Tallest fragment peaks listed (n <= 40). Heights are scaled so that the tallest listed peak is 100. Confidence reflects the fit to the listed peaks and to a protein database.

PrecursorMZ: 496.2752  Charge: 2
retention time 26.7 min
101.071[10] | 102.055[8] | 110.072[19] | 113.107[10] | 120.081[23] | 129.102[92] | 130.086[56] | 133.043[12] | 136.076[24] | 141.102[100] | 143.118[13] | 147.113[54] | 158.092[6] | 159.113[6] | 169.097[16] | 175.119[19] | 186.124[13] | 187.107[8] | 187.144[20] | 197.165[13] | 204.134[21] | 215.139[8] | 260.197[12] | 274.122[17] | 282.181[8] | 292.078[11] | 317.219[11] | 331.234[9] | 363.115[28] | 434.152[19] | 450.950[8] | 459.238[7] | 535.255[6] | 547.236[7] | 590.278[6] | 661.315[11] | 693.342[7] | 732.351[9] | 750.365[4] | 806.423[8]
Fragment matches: y1 +K at 147.113, y2 +L at 260.197, y3 +A at 331.234, y6 +C(cam)MA at 693.342, y7 +L at 806.423, b1 +(cam)-K at 186.124, b3 +LC(cam) at 459.238, b4 +M at 590.278, b5 +A at 661.315, b6 +A at 732.351, y1-H2O at 129.102, y1-NH3 at 130.086, b2-NH3 at 282.181, internal MAA at 274.122, internal C(cam)MA at 363.115, internal C(cam)MAA at 434.152, immonium C(cam) at 133.043
Top candidate: (cam)-KLC(cam)MAALK (leaning, 70%); or K(cam)LC(cam)MAALK (doubtful, 20%)

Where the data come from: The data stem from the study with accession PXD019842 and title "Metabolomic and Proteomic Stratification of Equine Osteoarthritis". Sample from Equus caballus. Experimental condition: material: synovial fluid; extract: native (no depletion). The proteins underwent trypsin digestion. Measurements were performed with Q Exactive as the instrument.